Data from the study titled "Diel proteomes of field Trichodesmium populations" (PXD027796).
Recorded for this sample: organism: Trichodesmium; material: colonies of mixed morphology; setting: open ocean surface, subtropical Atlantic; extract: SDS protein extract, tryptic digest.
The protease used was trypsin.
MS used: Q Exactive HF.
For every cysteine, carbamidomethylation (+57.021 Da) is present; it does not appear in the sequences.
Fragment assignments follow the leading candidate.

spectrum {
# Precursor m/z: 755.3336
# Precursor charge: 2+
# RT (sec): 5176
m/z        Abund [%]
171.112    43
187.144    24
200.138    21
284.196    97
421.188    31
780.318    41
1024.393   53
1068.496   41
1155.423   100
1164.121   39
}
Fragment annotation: y10+ 1155.423 | b3+ 284.196 | y9+ 1024.393 | b2+ 171.112 | y7+ 780.318 | y3+ 421.188
Leading candidate: GILAMDESNGTCNK 90%
Matched intensity: 74%